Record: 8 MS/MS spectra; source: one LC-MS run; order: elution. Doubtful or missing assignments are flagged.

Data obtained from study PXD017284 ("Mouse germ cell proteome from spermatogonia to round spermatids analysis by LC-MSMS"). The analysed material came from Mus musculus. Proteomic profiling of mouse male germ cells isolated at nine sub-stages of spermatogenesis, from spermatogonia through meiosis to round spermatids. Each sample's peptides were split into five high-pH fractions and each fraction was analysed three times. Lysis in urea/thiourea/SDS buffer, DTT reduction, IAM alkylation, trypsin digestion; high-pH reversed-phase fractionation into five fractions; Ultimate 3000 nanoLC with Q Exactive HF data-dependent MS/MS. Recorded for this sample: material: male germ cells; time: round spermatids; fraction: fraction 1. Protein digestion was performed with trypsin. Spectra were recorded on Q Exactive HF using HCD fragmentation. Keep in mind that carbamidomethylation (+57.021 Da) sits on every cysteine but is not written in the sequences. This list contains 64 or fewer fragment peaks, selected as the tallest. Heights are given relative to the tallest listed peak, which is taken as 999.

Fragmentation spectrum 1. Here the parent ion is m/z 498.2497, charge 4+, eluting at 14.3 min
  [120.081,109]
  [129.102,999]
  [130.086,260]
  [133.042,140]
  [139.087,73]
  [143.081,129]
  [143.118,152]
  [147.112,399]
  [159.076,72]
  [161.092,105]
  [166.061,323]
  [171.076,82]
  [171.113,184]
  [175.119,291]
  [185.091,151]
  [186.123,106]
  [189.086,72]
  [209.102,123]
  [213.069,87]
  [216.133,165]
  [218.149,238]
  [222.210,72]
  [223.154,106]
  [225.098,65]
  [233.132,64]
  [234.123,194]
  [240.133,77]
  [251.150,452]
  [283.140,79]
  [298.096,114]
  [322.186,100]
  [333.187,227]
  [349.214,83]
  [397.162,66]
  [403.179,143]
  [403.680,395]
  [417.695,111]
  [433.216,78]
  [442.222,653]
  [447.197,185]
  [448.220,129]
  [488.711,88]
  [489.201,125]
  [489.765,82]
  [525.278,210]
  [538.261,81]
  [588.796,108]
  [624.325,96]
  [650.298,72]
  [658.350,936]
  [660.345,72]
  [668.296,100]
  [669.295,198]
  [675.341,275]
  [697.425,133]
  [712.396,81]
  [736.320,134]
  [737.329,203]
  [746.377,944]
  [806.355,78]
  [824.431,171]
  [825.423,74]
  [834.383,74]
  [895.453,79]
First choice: EKQQSAAASTDSKPIDASR, probable
Peaks accounted for:
  [120.081,109] "unassigned"
  [129.102,999] "unassigned"
  [130.086,260] "unassigned"
  [133.042,140] "unassigned"
  [139.087,73] "unassigned"
  [143.081,129] "unassigned"
  [143.118,152] "unassigned"
  [147.112,399] "unassigned"
  [159.076,72] "unassigned"
  [161.092,105] "unassigned"
  [166.061,323] "unassigned"
  [171.076,82] "unassigned"
  [171.113,184] "unassigned"
  [175.119,291] "y1"
  [185.091,151] "b3-17(2+)"
  [186.123,106] "unassigned"
  [189.086,72] "unassigned"
  [209.102,123] "unassigned"
  [213.069,87] "unassigned"
  [216.133,165] "unassigned"
  [218.149,238] "unassigned"
  [222.210,72] "unassigned"
  [223.154,106] "unassigned"
  [225.098,65] "unassigned"
  [233.132,64] "unassigned"
  [234.123,194] "unassigned"
  [240.133,77] "b2-18"
  [251.150,452] "unassigned"
  [283.140,79] "unassigned"
  [298.096,114] "unassigned"
  [322.186,100] "unassigned"
  [333.187,227] "y3"
  [349.214,83] "unassigned"
  [397.162,66] "unassigned"
  [403.179,143] "unassigned"
  [403.680,395] "unassigned"
  [417.695,111] "unassigned"
  [433.216,78] "unassigned"
  [442.222,653] "b9-18(2+)"
  [447.197,185] "unassigned"
  [448.220,129] "y4"
  [488.711,88] "unassigned"
  [489.201,125] "unassigned"
  [489.765,82] "unassigned"
  [525.278,210] "unassigned"
  [538.261,81] "unassigned"
  [588.796,108] "y11(2+)"
  [624.325,96] "y12(2+)"
  [650.298,72] "unassigned"
  [658.350,936] "y6"
  [660.345,72] "unassigned"
  [668.296,100] "unassigned"
  [669.295,198] "unassigned"
  [675.341,275] "unassigned"
  [697.425,133] "unassigned"
  [712.396,81] "unassigned"
  [736.320,134] "unassigned"
  [737.329,203] "unassigned"
  [746.377,944] "unassigned"
  [806.355,78] "unassigned"
  [824.431,171] "unassigned"
  [825.423,74] "unassigned"
  [834.383,74] "unassigned"
  [895.453,79] "unassigned"

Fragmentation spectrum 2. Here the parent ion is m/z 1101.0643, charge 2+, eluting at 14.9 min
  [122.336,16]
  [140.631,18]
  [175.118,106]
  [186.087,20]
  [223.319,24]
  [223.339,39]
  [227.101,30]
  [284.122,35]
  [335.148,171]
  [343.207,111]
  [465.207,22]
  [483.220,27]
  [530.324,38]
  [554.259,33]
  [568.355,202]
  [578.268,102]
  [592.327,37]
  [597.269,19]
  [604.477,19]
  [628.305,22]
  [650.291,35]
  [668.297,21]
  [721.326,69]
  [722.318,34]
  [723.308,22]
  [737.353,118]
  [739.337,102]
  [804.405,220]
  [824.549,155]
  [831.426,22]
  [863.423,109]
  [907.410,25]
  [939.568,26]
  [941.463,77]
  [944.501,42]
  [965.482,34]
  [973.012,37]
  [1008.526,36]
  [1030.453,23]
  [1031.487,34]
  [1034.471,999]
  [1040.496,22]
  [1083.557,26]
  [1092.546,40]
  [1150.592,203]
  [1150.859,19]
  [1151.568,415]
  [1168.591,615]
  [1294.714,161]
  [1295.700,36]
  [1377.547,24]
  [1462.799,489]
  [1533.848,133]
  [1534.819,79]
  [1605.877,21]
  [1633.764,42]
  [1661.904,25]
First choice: GQAGPEGAAPAPEEDKKPKPAR, secure
Peaks accounted for:
  [122.336,16] "unassigned"
  [140.631,18] "unassigned"
  [175.118,106] "y1"
  [186.087,20] "b2"
  [223.319,24] "unassigned"
  [223.339,39] "unassigned"
  [227.101,30] "unassigned"
  [284.122,35] "internal GPE"
  [335.148,171] "unassigned"
  [343.207,111] "y3"
  [465.207,22] "unassigned"
  [483.220,27] "unassigned"
  [530.324,38] "unassigned"
  [554.259,33] "unassigned"
  [568.355,202] "y5"
  [578.268,102] "unassigned"
  [592.327,37] "unassigned"
  [597.269,19] "b7"
  [604.477,19] "unassigned"
  [628.305,22] "unassigned"
  [650.291,35] "b8-18"
  [668.297,21] "b8"
  [721.326,69] "b9-18"
  [722.318,34] "b9-17"
  [723.308,22] "unassigned"
  [737.353,118] "unassigned"
  [739.337,102] "b9"
  [804.405,220] "unassigned"
  [824.549,155] "y7"
  [831.426,22] "unassigned"
  [863.423,109] "unassigned"
  [907.410,25] "b11"
  [939.568,26] "y8"
  [941.463,77] "unassigned"
  [944.501,42] "y18(2+)"
  [965.482,34] "unassigned"
  [973.012,37] "y19(2+)"
  [1008.526,36] "y20(2+)"
  [1030.453,23] "unassigned"
  [1031.487,34] "unassigned"
  [1034.471,999] "unassigned"
  [1040.496,22] "unassigned"
  [1083.557,26] "unassigned"
  [1092.546,40] "precursor-17(2+)"
  [1150.592,203] "unassigned"
  [1150.859,19] "unassigned"
  [1151.568,415] "unassigned"
  [1168.591,615] "unassigned"
  [1294.714,161] "y11"
  [1295.700,36] "unassigned"
  [1377.547,24] "unassigned"
  [1462.799,489] "y13"
  [1533.848,133] "y14"
  [1534.819,79] "unassigned"
  [1605.877,21] "unassigned"
  [1633.764,42] "b17"
  [1661.904,25] "y16"

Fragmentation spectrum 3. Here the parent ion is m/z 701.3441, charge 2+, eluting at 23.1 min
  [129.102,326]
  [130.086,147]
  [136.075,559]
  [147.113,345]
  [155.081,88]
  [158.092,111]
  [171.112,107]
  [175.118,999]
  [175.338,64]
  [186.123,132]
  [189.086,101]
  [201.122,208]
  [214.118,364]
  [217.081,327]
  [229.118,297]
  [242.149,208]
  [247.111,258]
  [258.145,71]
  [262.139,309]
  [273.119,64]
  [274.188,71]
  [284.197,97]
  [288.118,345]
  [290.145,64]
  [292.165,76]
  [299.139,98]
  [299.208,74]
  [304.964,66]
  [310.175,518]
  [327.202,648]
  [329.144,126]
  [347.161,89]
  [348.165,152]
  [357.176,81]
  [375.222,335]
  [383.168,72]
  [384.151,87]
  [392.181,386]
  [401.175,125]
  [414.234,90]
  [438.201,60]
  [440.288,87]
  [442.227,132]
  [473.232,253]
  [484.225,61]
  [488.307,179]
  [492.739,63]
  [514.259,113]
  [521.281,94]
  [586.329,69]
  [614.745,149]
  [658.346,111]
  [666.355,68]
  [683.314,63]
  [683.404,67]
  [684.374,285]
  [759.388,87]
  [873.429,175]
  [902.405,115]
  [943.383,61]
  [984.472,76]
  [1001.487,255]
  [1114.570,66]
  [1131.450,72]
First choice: SEAIQNTHFQAR, secure
Peaks accounted for:
  [129.102,326] "unassigned"
  [130.086,147] "unassigned"
  [136.075,559] "unassigned"
  [147.113,345] "unassigned"
  [155.081,88] "unassigned"
  [158.092,111] "y1-17"
  [171.112,107] "unassigned"
  [175.118,999] "y1"
  [175.338,64] "unassigned"
  [186.123,132] "unassigned"
  [189.086,101] "a2"
  [201.122,208] "unassigned"
  [214.118,364] "unassigned"
  [217.081,327] "b2"
  [229.118,297] "unassigned"
  [242.149,208] "unassigned"
  [247.111,258] "unassigned"
  [258.145,71] "unassigned"
  [262.139,309] "unassigned"
  [273.119,64] "unassigned"
  [274.188,71] "unassigned"
  [284.197,97] "unassigned"
  [288.118,345] "b3"
  [290.145,64] "unassigned"
  [292.165,76] "unassigned"
  [299.139,98] "unassigned"
  [299.208,74] "unassigned"
  [304.964,66] "unassigned"
  [310.175,518] "unassigned"
  [327.202,648] "unassigned"
  [329.144,126] "unassigned"
  [347.161,89] "unassigned"
  [348.165,152] "unassigned"
  [357.176,81] "unassigned"
  [375.222,335] "unassigned"
  [383.168,72] "unassigned"
  [384.151,87] "unassigned"
  [392.181,386] "unassigned"
  [401.175,125] "unassigned"
  [414.234,90] "unassigned"
  [438.201,60] "unassigned"
  [440.288,87] "unassigned"
  [442.227,132] "internal EAIQ"
  [473.232,253] "unassigned"
  [484.225,61] "unassigned"
  [488.307,179] "unassigned"
  [492.739,63] "y8-17(2+)"
  [514.259,113] "unassigned"
  [521.281,94] "y4"
  [586.329,69] "unassigned"
  [614.745,149] "unassigned"
  [658.346,111] "y5"
  [666.355,68] "unassigned"
  [683.314,63] "unassigned"
  [683.404,67] "unassigned"
  [684.374,285] "unassigned"
  [759.388,87] "y6"
  [873.429,175] "y7"
  [902.405,115] "unassigned"
  [943.383,61] "unassigned"
  [984.472,76] "unassigned"
  [1001.487,255] "y8"
  [1114.570,66] "y9"
  [1131.450,72] "unassigned"

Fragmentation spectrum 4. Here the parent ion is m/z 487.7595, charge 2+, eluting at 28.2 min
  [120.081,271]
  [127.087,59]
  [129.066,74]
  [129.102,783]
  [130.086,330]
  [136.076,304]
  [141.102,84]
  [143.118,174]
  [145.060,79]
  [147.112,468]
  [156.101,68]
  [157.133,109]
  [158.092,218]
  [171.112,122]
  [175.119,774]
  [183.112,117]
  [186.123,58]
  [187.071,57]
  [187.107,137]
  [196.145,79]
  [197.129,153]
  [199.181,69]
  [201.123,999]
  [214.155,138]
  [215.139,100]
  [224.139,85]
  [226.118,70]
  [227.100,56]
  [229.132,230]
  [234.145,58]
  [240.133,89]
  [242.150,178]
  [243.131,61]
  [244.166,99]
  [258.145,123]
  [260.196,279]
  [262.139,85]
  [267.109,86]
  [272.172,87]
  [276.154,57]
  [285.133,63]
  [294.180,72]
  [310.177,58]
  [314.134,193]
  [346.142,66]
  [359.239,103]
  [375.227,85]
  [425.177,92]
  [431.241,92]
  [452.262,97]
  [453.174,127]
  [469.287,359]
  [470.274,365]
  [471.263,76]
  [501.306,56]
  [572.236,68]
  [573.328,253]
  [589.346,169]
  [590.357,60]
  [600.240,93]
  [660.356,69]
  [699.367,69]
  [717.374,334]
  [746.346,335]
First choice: SGLGSPTDIK, secure
Peaks accounted for:
  [120.081,271] "unassigned"
  [127.087,59] "unassigned"
  [129.066,74] "unassigned"
  [129.102,783] "y1-18"
  [130.086,330] "y1-17"
  [136.076,304] "unassigned"
  [141.102,84] "unassigned"
  [143.118,174] "unassigned"
  [145.060,79] "b2"
  [147.112,468] "y1"
  [156.101,68] "unassigned"
  [157.133,109] "unassigned"
  [158.092,218] "unassigned"
  [171.112,122] "unassigned"
  [175.119,774] "unassigned"
  [183.112,117] "unassigned"
  [186.123,58] "unassigned"
  [187.071,57] "unassigned"
  [187.107,137] "unassigned"
  [196.145,79] "unassigned"
  [197.129,153] "unassigned"
  [199.181,69] "unassigned"
  [201.123,999] "unassigned"
  [214.155,138] "unassigned"
  [215.139,100] "unassigned"
  [224.139,85] "unassigned"
  [226.118,70] "unassigned"
  [227.100,56] "unassigned"
  [229.132,230] "unassigned"
  [234.145,58] "unassigned"
  [240.133,89] "b3-18"
  [242.150,178] "unassigned"
  [243.131,61] "unassigned"
  [244.166,99] "unassigned"
  [258.145,123] "b3"
  [260.196,279] "y2"
  [262.139,85] "unassigned"
  [267.109,86] "unassigned"
  [272.172,87] "unassigned"
  [276.154,57] "unassigned"
  [285.133,63] "unassigned"
  [294.180,72] "unassigned"
  [310.177,58] "unassigned"
  [314.134,193] "internal PTD"
  [346.142,66] "unassigned"
  [359.239,103] "unassigned"
  [375.227,85] "y3"
  [425.177,92] "unassigned"
  [431.241,92] "unassigned"
  [452.262,97] "unassigned"
  [453.174,127] "unassigned"
  [469.287,359] "unassigned"
  [470.274,365] "unassigned"
  [471.263,76] "unassigned"
  [501.306,56] "unassigned"
  [572.236,68] "unassigned"
  [573.328,253] "y5"
  [589.346,169] "unassigned"
  [590.357,60] "unassigned"
  [600.240,93] "unassigned"
  [660.356,69] "y6"
  [699.367,69] "y7-18"
  [717.374,334] "y7"
  [746.346,335] "unassigned"

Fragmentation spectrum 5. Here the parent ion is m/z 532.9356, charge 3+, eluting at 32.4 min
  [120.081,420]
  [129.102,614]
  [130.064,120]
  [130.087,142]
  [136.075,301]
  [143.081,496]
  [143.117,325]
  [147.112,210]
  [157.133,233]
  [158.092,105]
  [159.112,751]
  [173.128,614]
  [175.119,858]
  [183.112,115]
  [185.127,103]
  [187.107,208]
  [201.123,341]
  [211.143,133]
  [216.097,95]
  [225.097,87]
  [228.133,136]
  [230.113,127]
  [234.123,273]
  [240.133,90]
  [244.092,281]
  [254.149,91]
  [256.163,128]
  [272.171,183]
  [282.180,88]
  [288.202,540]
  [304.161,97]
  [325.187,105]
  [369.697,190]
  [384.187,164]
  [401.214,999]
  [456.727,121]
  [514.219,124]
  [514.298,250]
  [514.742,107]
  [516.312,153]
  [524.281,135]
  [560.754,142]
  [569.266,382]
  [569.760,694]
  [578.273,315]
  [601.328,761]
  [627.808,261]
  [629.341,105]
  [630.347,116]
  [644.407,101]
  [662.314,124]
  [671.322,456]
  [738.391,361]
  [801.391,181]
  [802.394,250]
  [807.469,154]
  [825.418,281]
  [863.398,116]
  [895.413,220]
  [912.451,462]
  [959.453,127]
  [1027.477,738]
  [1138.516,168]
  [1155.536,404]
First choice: AALSVQDSSHSLPER, secure
Peaks accounted for:
  [120.081,420] "unassigned"
  [129.102,614] "unassigned"
  [130.064,120] "unassigned"
  [130.087,142] "unassigned"
  [136.075,301] "unassigned"
  [143.081,496] "b2"
  [143.117,325] "unassigned"
  [147.112,210] "unassigned"
  [157.133,233] "internal AL-28"
  [158.092,105] "y1-17"
  [159.112,751] "internal SV-28"
  [173.128,614] "internal LS-28"
  [175.119,858] "y1"
  [183.112,115] "internal LS-18"
  [185.127,103] "internal AL"
  [187.107,208] "internal SV"
  [201.123,341] "internal LS"
  [211.143,133] "internal LP"
  [216.097,95] "internal QD-28"
  [225.097,87] "internal SH"
  [228.133,136] "internal VQ"
  [230.113,127] "unassigned"
  [234.123,273] "unassigned"
  [240.133,90] "unassigned"
  [244.092,281] "internal QD"
  [254.149,91] "unassigned"
  [256.163,128] "b3"
  [272.171,183] "unassigned"
  [282.180,88] "unassigned"
  [288.202,540] "unassigned"
  [304.161,97] "y2"
  [325.187,105] "b4-18"
  [369.697,190] "y6(2+)"
  [384.187,164] "y3-17"
  [401.214,999] "y3"
  [456.727,121] "y8(2+)"
  [514.219,124] "unassigned"
  [514.298,250] "y4"
  [514.742,107] "unassigned"
  [516.312,153] "unassigned"
  [524.281,135] "unassigned"
  [560.754,142] "unassigned"
  [569.266,382] "y10-18(2+)"
  [569.760,694] "y10-17(2+)"
  [578.273,315] "y10(2+)"
  [601.328,761] "y5"
  [627.808,261] "y11(2+)"
  [629.341,105] "unassigned"
  [630.347,116] "unassigned"
  [644.407,101] "unassigned"
  [662.314,124] "y12-18(2+)"
  [671.322,456] "y12(2+)"
  [738.391,361] "y6"
  [801.391,181] "unassigned"
  [802.394,250] "unassigned"
  [807.469,154] "unassigned"
  [825.418,281] "y7"
  [863.398,116] "unassigned"
  [895.413,220] "unassigned"
  [912.451,462] "y8"
  [959.453,127] "unassigned"
  [1027.477,738] "y9"
  [1138.516,168] "y10-17"
  [1155.536,404] "y10"

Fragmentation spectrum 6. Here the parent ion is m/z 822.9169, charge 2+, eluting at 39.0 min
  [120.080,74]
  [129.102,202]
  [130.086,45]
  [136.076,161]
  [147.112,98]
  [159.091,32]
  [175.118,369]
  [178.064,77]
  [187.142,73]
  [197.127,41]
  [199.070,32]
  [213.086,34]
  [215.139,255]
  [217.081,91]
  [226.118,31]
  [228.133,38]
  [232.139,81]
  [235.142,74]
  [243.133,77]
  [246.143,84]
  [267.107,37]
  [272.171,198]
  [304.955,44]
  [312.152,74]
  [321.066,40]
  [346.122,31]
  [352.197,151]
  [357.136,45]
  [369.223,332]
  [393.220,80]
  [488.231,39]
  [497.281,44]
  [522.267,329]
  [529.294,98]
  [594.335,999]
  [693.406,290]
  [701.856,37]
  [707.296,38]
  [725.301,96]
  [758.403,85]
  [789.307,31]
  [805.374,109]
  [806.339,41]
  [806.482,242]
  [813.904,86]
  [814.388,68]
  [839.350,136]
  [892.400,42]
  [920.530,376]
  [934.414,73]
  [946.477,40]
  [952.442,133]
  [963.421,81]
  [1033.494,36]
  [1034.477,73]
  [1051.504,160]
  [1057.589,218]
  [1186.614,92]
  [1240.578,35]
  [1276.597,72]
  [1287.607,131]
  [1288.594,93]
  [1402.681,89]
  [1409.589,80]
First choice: EISEEHNLVPQPPR, secure
Peaks accounted for:
  [120.080,74] "unassigned"
  [129.102,202] "unassigned"
  [130.086,45] "unassigned"
  [136.076,161] "unassigned"
  [147.112,98] "unassigned"
  [159.091,32] "unassigned"
  [175.118,369] "y1"
  [178.064,77] "unassigned"
  [187.142,73] "unassigned"
  [197.127,41] "internal VP"
  [199.070,32] "internal SE-18"
  [213.086,34] "unassigned"
  [215.139,255] "a2"
  [217.081,91] "internal SE"
  [226.118,31] "internal PQ"
  [228.133,38] "internal NL"
  [232.139,81] "unassigned"
  [235.142,74] "unassigned"
  [243.133,77] "b2"
  [246.143,84] "unassigned"
  [267.107,37] "internal EH"
  [272.171,198] "y2"
  [304.955,44] "unassigned"
  [312.152,74] "b3-18"
  [321.066,40] "unassigned"
  [346.122,31] "internal SEE"
  [352.197,151] "y3-17"
  [357.136,45] "unassigned"
  [369.223,332] "y3"
  [393.220,80] "unassigned"
  [488.231,39] "unassigned"
  [497.281,44] "y4"
  [522.267,329] "unassigned"
  [529.294,98] "y9(2+)"
  [594.335,999] "y5"
  [693.406,290] "y6"
  [701.856,37] "y12(2+)"
  [707.296,38] "b6-18"
  [725.301,96] "b6"
  [758.403,85] "y13(2+)"
  [789.307,31] "unassigned"
  [805.374,109] "unassigned"
  [806.339,41] "unassigned"
  [806.482,242] "y7"
  [813.904,86] "precursor-18(2+)"
  [814.388,68] "unassigned"
  [839.350,136] "b7"
  [892.400,42] "unassigned"
  [920.530,376] "y8"
  [934.414,73] "b8-18"
  [946.477,40] "unassigned"
  [952.442,133] "b8"
  [963.421,81] "unassigned"
  [1033.494,36] "b9-18"
  [1034.477,73] "b9-17"
  [1051.504,160] "b9"
  [1057.589,218] "y9"
  [1186.614,92] "y10"
  [1240.578,35] "unassigned"
  [1276.597,72] "b11"
  [1287.607,131] "unassigned"
  [1288.594,93] "unassigned"
  [1402.681,89] "unassigned"
  [1409.589,80] "unassigned"

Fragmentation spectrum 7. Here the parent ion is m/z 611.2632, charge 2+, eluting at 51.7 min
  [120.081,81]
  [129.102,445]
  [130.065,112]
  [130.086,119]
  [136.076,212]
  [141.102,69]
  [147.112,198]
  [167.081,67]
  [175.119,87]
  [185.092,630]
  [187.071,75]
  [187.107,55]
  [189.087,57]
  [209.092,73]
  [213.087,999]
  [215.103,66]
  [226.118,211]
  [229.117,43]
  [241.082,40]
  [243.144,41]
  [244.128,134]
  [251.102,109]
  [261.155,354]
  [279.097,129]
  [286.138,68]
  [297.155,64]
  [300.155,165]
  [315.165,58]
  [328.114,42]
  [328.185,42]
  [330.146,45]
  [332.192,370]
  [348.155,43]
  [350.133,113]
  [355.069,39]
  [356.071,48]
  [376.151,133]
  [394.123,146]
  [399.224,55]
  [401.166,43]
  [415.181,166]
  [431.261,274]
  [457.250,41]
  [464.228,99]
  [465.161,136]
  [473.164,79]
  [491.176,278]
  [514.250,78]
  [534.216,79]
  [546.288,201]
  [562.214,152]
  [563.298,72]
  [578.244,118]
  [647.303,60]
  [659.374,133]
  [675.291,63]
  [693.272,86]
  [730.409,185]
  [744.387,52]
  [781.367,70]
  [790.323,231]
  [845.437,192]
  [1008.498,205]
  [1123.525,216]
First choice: (-17.03)-QAEESMVASMR, favoured
Peaks accounted for:
  [120.081,81] "unassigned"
  [129.102,445] "unassigned"
  [130.065,112] "unassigned"
  [130.086,119] "unassigned"
  [136.076,212] "unassigned"
  [141.102,69] "unassigned"
  [147.112,198] "unassigned"
  [167.081,67] "unassigned"
  [175.119,87] "y1"
  [185.092,630] "unassigned"
  [187.071,75] "unassigned"
  [187.107,55] "unassigned"
  [189.087,57] "unassigned"
  [209.092,73] "unassigned"
  [213.087,999] "unassigned"
  [215.103,66] "unassigned"
  [226.118,211] "unassigned"
  [229.117,43] "unassigned"
  [241.082,40] "unassigned"
  [243.144,41] "unassigned"
  [244.128,134] "unassigned"
  [251.102,109] "unassigned"
  [261.155,354] "unassigned"
  [279.097,129] "unassigned"
  [286.138,68] "unassigned"
  [297.155,64] "unassigned"
  [300.155,165] "unassigned"
  [315.165,58] "unassigned"
  [328.114,42] "unassigned"
  [328.185,42] "unassigned"
  [330.146,45] "unassigned"
  [332.192,370] "unassigned"
  [348.155,43] "unassigned"
  [350.133,113] "unassigned"
  [355.069,39] "unassigned"
  [356.071,48] "unassigned"
  [376.151,133] "unassigned"
  [394.123,146] "unassigned"
  [399.224,55] "unassigned"
  [401.166,43] "unassigned"
  [415.181,166] "unassigned"
  [431.261,274] "unassigned"
  [457.250,41] "unassigned"
  [464.228,99] "y4"
  [465.161,136] "unassigned"
  [473.164,79] "unassigned"
  [491.176,278] "unassigned"
  [514.250,78] "unassigned"
  [534.216,79] "unassigned"
  [546.288,201] "unassigned"
  [562.214,152] "unassigned"
  [563.298,72] "y5"
  [578.244,118] "unassigned"
  [647.303,60] "unassigned"
  [659.374,133] "unassigned"
  [675.291,63] "unassigned"
  [693.272,86] "unassigned"
  [730.409,185] "unassigned"
  [744.387,52] "unassigned"
  [781.367,70] "y7"
  [790.323,231] "unassigned"
  [845.437,192] "unassigned"
  [1008.498,205] "unassigned"
  [1123.525,216] "unassigned"

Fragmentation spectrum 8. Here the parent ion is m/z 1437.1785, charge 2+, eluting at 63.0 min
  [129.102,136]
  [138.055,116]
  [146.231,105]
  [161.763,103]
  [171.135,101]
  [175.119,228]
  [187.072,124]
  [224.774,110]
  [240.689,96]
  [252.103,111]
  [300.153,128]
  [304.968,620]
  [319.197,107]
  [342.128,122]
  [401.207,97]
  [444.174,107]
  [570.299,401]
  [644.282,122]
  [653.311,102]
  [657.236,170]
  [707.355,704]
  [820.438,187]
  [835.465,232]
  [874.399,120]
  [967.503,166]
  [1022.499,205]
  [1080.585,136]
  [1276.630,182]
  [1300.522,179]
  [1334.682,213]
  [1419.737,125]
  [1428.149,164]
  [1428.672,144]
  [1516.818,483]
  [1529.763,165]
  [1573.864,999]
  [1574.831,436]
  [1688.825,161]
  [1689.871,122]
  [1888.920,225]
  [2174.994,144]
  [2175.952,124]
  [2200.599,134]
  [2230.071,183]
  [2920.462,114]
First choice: IGEEQSPEDAEDGPPELLFIHGGHTAK, probable
Peaks accounted for:
  [129.102,136] "y1-18"
  [138.055,116] "unassigned"
  [146.231,105] "unassigned"
  [161.763,103] "unassigned"
  [171.135,101] "unassigned"
  [175.119,228] "unassigned"
  [187.072,124] "internal GE"
  [224.774,110] "unassigned"
  [240.689,96] "unassigned"
  [252.103,111] "unassigned"
  [300.153,128] "b3"
  [304.968,620] "unassigned"
  [319.197,107] "y3"
  [342.128,122] "internal PED"
  [401.207,97] "unassigned"
  [444.174,107] "unassigned"
  [570.299,401] "y6"
  [644.282,122] "b6"
  [653.311,102] "unassigned"
  [657.236,170] "internal PEDAED"
  [707.355,704] "y7"
  [820.438,187] "y8"
  [835.465,232] "unassigned"
  [874.399,120] "unassigned"
  [967.503,166] "y9"
  [1022.499,205] "unassigned"
  [1080.585,136] "y10"
  [1276.630,182] "unassigned"
  [1300.522,179] "b12"
  [1334.682,213] "unassigned"
  [1419.737,125] "unassigned"
  [1428.149,164] "precursor-18(2+)"
  [1428.672,144] "precursor-17(2+)"
  [1516.818,483] "y14"
  [1529.763,165] "unassigned"
  [1573.864,999] "y15"
  [1574.831,436] "unassigned"
  [1688.825,161] "unassigned"
  [1689.871,122] "unassigned"
  [1888.920,225] "y18"
  [2174.994,144] "unassigned"
  [2175.952,124] "unassigned"
  [2200.599,134] "unassigned"
  [2230.071,183] "y21"
  [2920.462,114] "unassigned"